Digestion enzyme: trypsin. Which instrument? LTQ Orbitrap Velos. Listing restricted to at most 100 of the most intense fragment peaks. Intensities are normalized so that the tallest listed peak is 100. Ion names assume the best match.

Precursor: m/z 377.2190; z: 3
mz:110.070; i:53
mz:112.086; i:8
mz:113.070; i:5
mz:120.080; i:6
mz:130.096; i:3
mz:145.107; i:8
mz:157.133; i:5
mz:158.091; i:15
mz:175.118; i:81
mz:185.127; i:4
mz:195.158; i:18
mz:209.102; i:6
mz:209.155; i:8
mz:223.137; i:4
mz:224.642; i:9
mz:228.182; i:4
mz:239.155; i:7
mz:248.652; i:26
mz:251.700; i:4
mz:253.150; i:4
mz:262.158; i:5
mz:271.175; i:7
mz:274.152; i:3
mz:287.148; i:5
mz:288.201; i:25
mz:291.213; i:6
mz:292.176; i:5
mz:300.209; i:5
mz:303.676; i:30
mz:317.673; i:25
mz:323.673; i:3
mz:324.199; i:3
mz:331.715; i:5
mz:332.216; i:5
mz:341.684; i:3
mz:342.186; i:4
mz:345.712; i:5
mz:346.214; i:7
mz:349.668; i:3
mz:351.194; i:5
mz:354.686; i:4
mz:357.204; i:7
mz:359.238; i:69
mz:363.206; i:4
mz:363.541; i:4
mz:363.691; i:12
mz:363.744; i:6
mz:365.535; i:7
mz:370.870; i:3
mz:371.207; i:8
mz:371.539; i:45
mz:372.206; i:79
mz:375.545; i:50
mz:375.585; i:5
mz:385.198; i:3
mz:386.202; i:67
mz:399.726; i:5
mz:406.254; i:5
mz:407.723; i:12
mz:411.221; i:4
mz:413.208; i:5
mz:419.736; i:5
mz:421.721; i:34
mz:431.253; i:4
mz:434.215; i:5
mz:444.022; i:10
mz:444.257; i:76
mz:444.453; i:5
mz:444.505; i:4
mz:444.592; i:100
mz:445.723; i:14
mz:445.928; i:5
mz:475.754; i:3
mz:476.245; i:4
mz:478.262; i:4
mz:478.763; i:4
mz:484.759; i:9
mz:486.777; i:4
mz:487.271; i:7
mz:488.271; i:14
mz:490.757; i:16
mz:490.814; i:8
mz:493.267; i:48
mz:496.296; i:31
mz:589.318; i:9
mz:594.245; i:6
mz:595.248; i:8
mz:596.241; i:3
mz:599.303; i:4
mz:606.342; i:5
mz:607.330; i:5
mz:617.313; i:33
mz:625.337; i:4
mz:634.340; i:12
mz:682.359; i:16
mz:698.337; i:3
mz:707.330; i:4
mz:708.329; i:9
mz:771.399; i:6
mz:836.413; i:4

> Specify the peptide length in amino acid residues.
The peptide has 8 residues.

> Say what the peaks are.
175.118: y1+; 288.201: y2+; 359.238: y3+; 496.296: y4+; 248.652: y4++; 625.337: y5+; 682.359: y6+; 341.684: y6++; 419.736: y7++; 292.176: b1+; 224.642: b2++; 253.150: b3++; 634.340: b4+; 317.673: b4++; 771.399: b5+; 386.202: b5++; 421.721: b6++; 478.262: b7++; 158.091: y1-NH3+; 271.175: y2-NH3+; 607.330: y5-H2O+; 411.221: y7-NH3++; 431.253: b2-NH3+; 488.271: b3-NH3+; 617.313: b4-NH3+; 413.208: b6-NH3++; 606.342: a4+; 371.207: precursor-H2O+++; 371.539: precursor-NH3+++; 157.133: internal AL-CO; 185.127: internal AL; 209.102: internal HA; 110.070: imm. H; 112.086: imm. R-NH3; 120.080: imm. F; 145.107: cleaved tag; 478.763: b7++ M+1

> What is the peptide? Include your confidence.
(itraq4)-FRGEHALR - 99%